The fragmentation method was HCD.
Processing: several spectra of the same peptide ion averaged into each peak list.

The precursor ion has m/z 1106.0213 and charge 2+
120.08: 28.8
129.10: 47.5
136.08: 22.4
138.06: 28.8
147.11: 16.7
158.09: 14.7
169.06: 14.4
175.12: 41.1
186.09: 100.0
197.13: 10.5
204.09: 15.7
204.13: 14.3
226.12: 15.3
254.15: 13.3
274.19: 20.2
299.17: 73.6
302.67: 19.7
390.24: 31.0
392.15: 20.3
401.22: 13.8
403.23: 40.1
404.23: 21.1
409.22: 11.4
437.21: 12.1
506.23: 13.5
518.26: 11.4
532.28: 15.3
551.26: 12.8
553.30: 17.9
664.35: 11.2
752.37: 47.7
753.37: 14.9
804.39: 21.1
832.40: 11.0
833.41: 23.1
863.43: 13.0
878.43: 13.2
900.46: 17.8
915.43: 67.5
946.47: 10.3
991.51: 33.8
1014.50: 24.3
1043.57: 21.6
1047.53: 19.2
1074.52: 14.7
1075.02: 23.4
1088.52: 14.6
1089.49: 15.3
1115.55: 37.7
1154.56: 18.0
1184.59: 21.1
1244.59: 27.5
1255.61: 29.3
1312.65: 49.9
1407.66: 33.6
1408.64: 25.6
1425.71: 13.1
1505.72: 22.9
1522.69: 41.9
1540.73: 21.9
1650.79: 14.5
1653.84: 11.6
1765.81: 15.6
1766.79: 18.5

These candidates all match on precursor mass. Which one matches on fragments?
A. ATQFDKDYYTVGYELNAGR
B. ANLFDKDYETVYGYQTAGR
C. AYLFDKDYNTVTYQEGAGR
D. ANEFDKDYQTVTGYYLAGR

Option B, ANLFDKDYETVYGYQTAGR.

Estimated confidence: 99%
Peaks accounted for: 120.08: imm F; 136.08: imm Y; 158.09: a2; 169.06: b2-NH3; 175.12: y1; 186.09: b2; 299.17: b3; 404.23: y4; 532.28: y5; 752.37: y7; 753.37: y7 iso1; 804.39: b7; 915.43: y8; 1014.50: y9; 1115.55: y10; 1244.59: y11; 1407.66: y12; 1408.64: y12 iso1; 1522.69: y13; 1650.79: y14; 1765.81: y15; 1766.79: y15 iso1